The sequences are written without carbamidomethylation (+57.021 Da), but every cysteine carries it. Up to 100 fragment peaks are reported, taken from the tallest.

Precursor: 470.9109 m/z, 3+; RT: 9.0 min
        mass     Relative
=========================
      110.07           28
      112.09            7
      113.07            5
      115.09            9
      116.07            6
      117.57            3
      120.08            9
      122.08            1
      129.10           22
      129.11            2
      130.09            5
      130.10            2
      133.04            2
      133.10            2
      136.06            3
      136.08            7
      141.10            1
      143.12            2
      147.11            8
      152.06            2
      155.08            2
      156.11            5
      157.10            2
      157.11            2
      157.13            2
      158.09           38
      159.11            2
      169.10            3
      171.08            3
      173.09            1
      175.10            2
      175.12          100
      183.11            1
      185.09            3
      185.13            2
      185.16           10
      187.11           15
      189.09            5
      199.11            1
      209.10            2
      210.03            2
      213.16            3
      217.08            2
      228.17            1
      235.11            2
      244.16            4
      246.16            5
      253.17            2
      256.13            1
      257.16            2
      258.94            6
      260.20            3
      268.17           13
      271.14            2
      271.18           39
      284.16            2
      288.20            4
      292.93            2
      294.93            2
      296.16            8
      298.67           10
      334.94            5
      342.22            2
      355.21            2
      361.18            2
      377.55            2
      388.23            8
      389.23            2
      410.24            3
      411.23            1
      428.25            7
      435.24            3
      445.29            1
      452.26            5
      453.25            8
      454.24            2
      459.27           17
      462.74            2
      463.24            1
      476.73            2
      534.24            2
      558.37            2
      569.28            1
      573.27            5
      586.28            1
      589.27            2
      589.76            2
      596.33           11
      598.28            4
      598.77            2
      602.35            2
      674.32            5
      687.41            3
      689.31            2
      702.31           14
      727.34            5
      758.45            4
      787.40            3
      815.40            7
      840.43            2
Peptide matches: {"RGTSGNELHAGGVR": "confident"}
Modifications: none
Molecular formula: C56H95N23O20
Theoretical neutral mass: 1409.7124 Da
Explained intensity: 50%
Cleavages seen: 8 of 13
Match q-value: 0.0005
Measured neutral mass: 1409.711 Da
Order taken from the database: R1-T3, S4-N6
Fragment assignments: 175.12 y1 | 388.23 y4 | 459.27 y5 | 596.33 y6 | 298.67 y6²⁺ | 355.21 y7²⁺ | 158.09 b3²⁺ | 573.27 b6 | 702.31 b7 | 815.40 b8 | 476.73 b9²⁺ | 569.28 b12²⁺ | 157.11 y1-H2O | 257.16 y2-NH3 | 129.11 a1 | 674.32 a7 | 787.40 a8 | 129.10 GV-CO internal | 157.10 GV internal | 171.08 TS-H2O internal | 189.09 TS internal | 209.10 HA internal | 110.07 H immonium | 112.09 R-NH3 immonium

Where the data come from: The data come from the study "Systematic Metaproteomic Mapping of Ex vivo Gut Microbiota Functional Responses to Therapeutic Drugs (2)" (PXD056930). The digestion used trypsin. Instrument used: Orbitrap Exploris 480. Fragmentation used: HCD.